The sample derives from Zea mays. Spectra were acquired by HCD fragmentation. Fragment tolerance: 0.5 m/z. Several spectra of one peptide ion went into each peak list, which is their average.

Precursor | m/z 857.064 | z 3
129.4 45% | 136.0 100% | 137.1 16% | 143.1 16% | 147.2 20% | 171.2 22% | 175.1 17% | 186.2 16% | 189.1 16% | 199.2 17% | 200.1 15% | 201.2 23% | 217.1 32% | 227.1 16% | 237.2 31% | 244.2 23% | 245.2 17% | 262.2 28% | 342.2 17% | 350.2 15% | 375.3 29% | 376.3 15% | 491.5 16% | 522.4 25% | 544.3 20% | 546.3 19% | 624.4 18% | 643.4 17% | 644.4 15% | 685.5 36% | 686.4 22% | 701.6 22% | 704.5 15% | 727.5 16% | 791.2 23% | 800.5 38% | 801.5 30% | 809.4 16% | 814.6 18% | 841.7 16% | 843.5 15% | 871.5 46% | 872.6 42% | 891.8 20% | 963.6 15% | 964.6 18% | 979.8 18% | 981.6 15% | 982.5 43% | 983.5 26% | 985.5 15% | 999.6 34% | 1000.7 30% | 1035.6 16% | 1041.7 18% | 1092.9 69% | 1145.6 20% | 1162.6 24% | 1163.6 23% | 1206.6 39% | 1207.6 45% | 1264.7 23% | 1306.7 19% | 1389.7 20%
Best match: TDFTVVHYAGDVTYQ[Deamidated]ADYFLDK, probability 99%
Mods: deamidation on Q15
Calculated monoisotopic mass: 2568.1697 Da
Intensity explained: 33%
Residues the ladder does not order: T1-D2, F3-Y8, A9-D11, T13-Q15, A16-D17
Explained peaks:
Y immonium: 136.0
y1: 147.2
a2: 189.1
b2-H2O: 199.2
b2: 217.1
y2-H2O: 244.2
y2: 262.2
y3: 375.3
y4: 522.4
b5-H2O or b10++: 546.3
y5: 685.5
y6 or b7: 800.5
y7: 871.5
b8: 963.6
y9-H2O or b20-H2O++: 1145.6
b11: 1206.6
y10: 1264.7